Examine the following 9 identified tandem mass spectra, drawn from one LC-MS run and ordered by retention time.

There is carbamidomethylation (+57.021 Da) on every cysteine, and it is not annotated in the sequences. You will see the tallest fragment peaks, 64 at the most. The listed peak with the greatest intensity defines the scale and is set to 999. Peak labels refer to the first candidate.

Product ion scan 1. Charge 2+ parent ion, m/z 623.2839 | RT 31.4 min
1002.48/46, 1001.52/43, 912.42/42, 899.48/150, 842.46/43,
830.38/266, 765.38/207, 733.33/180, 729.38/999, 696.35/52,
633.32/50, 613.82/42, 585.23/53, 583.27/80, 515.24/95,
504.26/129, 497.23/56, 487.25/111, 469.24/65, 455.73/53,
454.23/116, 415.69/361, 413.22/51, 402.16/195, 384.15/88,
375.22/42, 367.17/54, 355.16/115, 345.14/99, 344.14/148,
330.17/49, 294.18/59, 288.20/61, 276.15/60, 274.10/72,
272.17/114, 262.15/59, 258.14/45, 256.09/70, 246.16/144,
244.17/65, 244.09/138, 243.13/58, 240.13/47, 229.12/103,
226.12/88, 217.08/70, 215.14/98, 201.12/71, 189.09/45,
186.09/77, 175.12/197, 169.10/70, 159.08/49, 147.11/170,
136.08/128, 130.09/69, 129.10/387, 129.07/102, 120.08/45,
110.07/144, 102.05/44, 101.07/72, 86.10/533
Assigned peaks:
  175.12 y1
  246.16 y2
  733.33 y7
  367.17 y7^2
  830.38 y8
  415.69 y8^2
  229.12 b2
  344.14 b3
  201.12 a2
  585.23 internal-PPGSMD
  86.10 immonium L/I
Possible peptides:
1. IDDAPPGSMDAR with an M+1 precursor, very high
Modifications: none; Chemical formula: C50H81N15O20S; Calculated monoisotopic mass: 1243.5503 Da

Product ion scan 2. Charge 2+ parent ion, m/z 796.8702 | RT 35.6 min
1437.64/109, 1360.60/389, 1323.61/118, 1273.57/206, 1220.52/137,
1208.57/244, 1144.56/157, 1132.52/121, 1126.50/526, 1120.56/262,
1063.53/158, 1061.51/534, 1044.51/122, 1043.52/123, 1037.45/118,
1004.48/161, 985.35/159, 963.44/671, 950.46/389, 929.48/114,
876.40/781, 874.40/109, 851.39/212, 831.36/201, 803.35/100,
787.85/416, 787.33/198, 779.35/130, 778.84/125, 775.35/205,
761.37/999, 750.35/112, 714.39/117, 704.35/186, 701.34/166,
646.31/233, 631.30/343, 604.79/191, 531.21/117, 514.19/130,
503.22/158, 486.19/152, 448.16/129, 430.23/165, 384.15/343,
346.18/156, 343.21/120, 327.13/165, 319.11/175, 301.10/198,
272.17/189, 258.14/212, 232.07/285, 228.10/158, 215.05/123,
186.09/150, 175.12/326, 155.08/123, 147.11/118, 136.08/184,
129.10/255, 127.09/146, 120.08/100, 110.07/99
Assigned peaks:
  175.12 y1
  346.18 y3
  704.35 y6
  761.37 y7
  876.40 y8
  1004.48 y9
  1061.51 y10
  1208.57 y11
  604.79 y11^2
  1323.61 y12
  1437.64 y13
  155.08 b2
  384.15 b4
  531.21 b5
  831.36 b8
  514.19 b5-NH3
  127.09 a2
  503.22 a5
  787.85 precursor-NH3^2
  327.13 internal-PND
  120.08 immonium F
Possible peptides:
1. GPNDFGKDGPNFGNR with an M+1 precursor, very high
Modifications: none; Chemical formula: C68H98N22O23; Calculated monoisotopic mass: 1590.7175 Da

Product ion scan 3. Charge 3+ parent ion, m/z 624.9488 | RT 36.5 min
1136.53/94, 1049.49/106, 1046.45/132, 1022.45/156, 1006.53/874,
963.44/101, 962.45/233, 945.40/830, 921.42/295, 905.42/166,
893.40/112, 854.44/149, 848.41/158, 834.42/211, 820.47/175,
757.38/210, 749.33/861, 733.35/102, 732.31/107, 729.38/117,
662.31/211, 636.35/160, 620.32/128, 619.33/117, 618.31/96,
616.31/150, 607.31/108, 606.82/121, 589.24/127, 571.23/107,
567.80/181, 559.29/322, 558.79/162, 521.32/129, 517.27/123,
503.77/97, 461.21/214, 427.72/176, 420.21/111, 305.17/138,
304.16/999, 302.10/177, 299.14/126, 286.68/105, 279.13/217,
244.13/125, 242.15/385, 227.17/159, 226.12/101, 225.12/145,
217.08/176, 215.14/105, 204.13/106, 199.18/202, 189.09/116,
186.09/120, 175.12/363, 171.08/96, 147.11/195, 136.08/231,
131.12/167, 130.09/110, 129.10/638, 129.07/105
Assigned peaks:
  147.11 y1
  204.13 y2
  420.21 y4
  662.31 y6
  749.33 y7
  848.41 y8
  905.42 y9
  962.45 y10
  1049.49 y11
  1136.53 y12
  217.08 b2
  589.24 b6
  129.10 y1-H2O
  130.09 y1-NH3
  732.31 y7-NH3
  571.23 b6-H2O
  189.09 a2
  226.12 internal-SGV-H2O
  244.13 internal-SGV
Possible peptides:
1. TDSGVEFSSGGVSNQDTGK with an M+1 precursor, very high
Modifications: none; Chemical formula: C75H118N22O34; Calculated monoisotopic mass: 1870.8181 Da

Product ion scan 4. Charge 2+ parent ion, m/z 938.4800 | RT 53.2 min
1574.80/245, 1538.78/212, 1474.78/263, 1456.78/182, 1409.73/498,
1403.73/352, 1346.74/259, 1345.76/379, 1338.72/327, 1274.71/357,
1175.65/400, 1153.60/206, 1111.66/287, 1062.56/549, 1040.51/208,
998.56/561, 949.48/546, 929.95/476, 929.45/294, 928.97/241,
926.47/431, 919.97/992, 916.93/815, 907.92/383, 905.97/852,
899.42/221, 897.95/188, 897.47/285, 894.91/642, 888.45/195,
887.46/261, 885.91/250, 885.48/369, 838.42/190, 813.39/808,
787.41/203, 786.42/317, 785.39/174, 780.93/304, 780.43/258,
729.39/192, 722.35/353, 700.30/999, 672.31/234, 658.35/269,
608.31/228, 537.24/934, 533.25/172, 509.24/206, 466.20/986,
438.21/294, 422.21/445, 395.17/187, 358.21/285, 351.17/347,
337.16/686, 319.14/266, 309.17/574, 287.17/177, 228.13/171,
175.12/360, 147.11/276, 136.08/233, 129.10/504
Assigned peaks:
  147.11 y1
  351.17 y3
  422.21 y4
  608.31 y6
  722.35 y7
  949.48 y9
  1062.56 y10
  1175.65 y11
  1338.72 y12
  1409.73 y13
  1538.78 y14
  838.42 y15^2
  337.16 b4
  466.20 b5
  537.24 b6
  700.30 b7
  813.39 b8
  926.47 b9
  1040.51 b10
  1153.60 b11
  129.10 y1-H2O
  287.17 y3-CH4SO
  358.21 y4-CH4SO
  658.35 y7-CH4SO
  885.48 y9-CH4SO
  998.56 y10-CH4SO
  1274.71 y12-CH4SO
  1474.78 y14-CH4SO
  309.17 a4
  438.21 a5
  509.24 a6
  672.31 a7
  785.39 a8
  905.97 precursor-CH4SO^2
  928.97 precursor-H2O^2
  228.13 internal-IN
  395.17 internal-AGHE
  136.08 immonium Y
Possible peptides:
1. AAGHEAYIININSVAGM(+15.99)K with an M+1 precursor, very high
Modifications: oxidation on M17; Chemical formula: C81H131N23O26S; Calculated monoisotopic mass: 1873.9356 Da

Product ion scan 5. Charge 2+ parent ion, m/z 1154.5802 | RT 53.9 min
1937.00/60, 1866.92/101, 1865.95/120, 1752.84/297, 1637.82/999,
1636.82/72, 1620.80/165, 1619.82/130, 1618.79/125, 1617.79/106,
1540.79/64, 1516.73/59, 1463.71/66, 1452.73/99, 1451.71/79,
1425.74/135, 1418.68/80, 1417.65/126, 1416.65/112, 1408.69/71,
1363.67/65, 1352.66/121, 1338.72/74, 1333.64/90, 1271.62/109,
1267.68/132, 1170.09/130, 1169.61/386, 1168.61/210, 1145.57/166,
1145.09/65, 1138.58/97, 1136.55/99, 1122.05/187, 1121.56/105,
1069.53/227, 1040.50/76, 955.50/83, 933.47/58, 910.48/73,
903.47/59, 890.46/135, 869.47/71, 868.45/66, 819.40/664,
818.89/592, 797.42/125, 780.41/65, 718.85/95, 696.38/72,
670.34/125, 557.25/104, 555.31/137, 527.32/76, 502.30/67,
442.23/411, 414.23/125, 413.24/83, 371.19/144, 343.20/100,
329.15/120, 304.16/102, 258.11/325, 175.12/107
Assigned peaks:
  502.30 y4
  696.38 y6
  797.42 y7
  868.45 y8
  955.50 y9
  1069.53 y10
  1168.61 y11
  1267.68 y12
  1338.72 y13
  1425.74 y14
  1540.79 y15
  1637.82 y16
  1752.84 y17
  1865.95 y18
  933.47 y18^2
  1937.00 y19
  258.11 b3
  371.19 b4
  442.23 b5
  555.31 b6
  670.34 b7
  1040.50 b11
  1352.66 b14
  780.41 y7-NH3
  1619.82 y16-H2O
  1620.80 y16-NH3
  1121.56 b12-H2O
  343.20 a4
  414.23 a5
  527.32 a6
  1145.09 precursor-H2O^2
  1145.57 precursor-NH3^2
  413.24 internal-IALD
  869.47 y8 M+1
  1169.61 y11 M+1
Possible peptides:
1. GAEIALDPDSAVVNSATGHQVQK with an M+1 precursor, very high
Modifications: none; Chemical formula: C97H159N29O36; Calculated monoisotopic mass: 2306.1503 Da

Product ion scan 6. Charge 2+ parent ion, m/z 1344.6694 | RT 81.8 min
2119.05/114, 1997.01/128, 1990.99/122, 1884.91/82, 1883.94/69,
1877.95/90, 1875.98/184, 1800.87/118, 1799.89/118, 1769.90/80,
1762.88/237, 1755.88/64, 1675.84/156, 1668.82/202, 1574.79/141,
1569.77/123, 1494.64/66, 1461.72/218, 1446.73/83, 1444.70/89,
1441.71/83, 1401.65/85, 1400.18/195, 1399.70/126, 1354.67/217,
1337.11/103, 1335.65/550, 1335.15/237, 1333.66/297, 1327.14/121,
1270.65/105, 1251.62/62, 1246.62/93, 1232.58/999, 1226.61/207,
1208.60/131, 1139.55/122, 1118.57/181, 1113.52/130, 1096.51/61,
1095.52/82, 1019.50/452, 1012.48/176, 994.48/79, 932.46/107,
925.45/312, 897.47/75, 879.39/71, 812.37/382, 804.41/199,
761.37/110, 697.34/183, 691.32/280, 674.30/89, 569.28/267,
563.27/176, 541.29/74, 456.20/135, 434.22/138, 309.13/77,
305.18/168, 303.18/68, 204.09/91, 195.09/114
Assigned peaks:
  305.18 y3
  434.22 y4
  563.27 y5
  691.32 y6
  804.41 y7
  932.46 y8
  1019.50 y9
  1118.57 y10
  1246.62 y11
  1333.66 y12
  1461.72 y13
  1574.79 y14
  1675.84 y15
  1762.88 y16
  1875.98 y17
  1990.99 y18
  2119.05 y19
  195.09 b2
  309.13 b3
  456.20 b4
  569.28 b5
  697.34 b6
  812.37 b7
  925.45 b8
  1012.48 b9
  1113.52 b10
  1226.61 b11
  1354.67 b12
  1441.71 b13
  1569.77 b14
  1668.82 b15
  1755.88 b16
  1883.94 b17
  1997.01 b18
  674.30 y6-NH3
  1444.70 y13-NH3
  994.48 b9-H2O
  1095.52 b10-H2O
  1096.51 b10-NH3
  1208.60 b11-H2O
  541.29 a5
  1335.15 precursor-H2O^2
  1335.65 precursor-NH3^2
Possible peptides:
1. HGNFIQDLSTLQSQVSQIQEESAK with an M+1 precursor, very high
Modifications: none; Chemical formula: C114H183N33O42; Calculated monoisotopic mass: 2686.3198 Da

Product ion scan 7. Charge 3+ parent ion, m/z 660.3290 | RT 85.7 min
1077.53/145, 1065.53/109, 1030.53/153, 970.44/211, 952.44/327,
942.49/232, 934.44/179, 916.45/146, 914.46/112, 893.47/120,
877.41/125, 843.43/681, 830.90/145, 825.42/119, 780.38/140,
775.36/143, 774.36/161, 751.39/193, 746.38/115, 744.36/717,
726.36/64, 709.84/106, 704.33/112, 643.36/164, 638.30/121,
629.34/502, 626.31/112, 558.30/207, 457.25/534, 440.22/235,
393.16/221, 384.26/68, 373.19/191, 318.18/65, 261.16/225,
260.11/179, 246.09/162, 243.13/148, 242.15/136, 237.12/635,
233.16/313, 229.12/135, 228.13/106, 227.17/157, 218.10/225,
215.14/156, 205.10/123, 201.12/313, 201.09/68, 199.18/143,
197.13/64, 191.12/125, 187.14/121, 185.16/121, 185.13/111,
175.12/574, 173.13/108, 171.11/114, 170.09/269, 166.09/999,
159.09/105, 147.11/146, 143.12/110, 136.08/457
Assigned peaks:
  175.12 y1
  780.38 y6
  893.47 y7
  1030.53 y8
  709.84 y11^2
  774.36 y12^2
  830.90 y13^2
  205.10 b2
  318.18 b3
Possible peptides:
1. FGLLEMQEHLETFLDR with an M+1 precursor, high
Modifications: none; Chemical formula: C89H136N22O27S; Calculated monoisotopic mass: 1976.9666 Da

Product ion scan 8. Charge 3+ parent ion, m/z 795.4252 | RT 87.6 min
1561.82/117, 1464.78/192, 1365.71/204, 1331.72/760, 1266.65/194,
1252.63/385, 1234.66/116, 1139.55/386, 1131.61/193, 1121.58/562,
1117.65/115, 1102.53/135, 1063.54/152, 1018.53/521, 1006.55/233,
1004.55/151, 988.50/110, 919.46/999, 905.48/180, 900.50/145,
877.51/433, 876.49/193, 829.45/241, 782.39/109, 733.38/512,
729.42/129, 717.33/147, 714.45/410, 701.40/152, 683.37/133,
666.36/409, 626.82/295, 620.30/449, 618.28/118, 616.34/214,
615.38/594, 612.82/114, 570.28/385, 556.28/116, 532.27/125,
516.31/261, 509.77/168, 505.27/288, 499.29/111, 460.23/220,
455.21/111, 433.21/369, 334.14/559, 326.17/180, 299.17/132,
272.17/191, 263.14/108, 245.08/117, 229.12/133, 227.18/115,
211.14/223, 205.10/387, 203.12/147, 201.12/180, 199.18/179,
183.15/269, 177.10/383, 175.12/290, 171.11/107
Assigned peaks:
  175.12 y1
  505.27 y4
  620.30 y5
  733.38 y6
  919.46 y7
  460.23 y7^2
  1018.53 y8
  509.77 y8^2
  1131.61 y9
  905.48 y15^2
  171.11 b2
  299.17 b3
  782.39 b7
  1139.55 b10
  570.28 b10^2
  1252.63 b11
  626.82 b11^2
  1365.71 b12
  1464.78 b13
Possible peptides:
1. LGQFQHALDELLVWIDKSDR with an M+1 precursor, very high
Modifications: none; Chemical formula: C108H167N29O32; Calculated monoisotopic mass: 2382.2332 Da

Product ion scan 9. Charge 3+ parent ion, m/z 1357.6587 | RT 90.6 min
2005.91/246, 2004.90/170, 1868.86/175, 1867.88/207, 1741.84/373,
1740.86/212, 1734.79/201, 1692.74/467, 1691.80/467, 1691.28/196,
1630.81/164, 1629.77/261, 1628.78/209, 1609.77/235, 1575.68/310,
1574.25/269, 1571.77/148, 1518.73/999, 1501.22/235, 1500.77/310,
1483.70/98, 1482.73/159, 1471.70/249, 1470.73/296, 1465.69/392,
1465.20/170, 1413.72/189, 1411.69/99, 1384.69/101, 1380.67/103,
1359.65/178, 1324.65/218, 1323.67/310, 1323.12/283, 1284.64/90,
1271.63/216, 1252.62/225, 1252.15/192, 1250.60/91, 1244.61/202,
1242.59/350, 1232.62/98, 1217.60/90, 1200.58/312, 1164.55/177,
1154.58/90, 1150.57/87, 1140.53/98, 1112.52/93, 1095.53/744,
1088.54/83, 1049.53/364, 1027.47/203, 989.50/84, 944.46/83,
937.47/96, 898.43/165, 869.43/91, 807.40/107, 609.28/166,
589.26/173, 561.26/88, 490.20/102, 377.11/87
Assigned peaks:
  807.40 y6
  1049.53 y8
  1164.55 y9
  1518.73 y12
  1867.88 y15
  2004.90 y16
  1323.12 y22^2
  1465.20 y25^2
  1574.25 y27^2
  1609.77 y28^2
  1691.28 y29^2
  1740.86 y30^2
  490.20 b4
  589.26 b5
  1140.53 b10
  1324.65 b24^2
  1217.60 y10-H2O
  1150.57 y19-H2O^2
  1734.79 b16-NH3
  561.26 a5
  377.11 internal-CTD
  1465.69 y25^2 M+1
  1691.80 y29^2 M+1
  2005.91 y16 M+1
Possible peptides:
1. LCTDVVYAFAGLNPETLTVHSFDPWADIENNLYQR with an M+2 precursor, high
Modifications: only the fixed ones; Chemical formula: C184H270N46O57S; Calculated monoisotopic mass: 4067.9364 Da

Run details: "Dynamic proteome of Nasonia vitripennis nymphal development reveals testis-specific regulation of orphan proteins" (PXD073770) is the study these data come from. Sample from Nasonia vitripennis. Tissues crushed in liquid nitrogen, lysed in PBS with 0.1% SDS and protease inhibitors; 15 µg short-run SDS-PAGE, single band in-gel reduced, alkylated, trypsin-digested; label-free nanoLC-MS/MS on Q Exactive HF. Peptides were generated by digestion with trypsin. The peptides were measured on Q Exactive HF.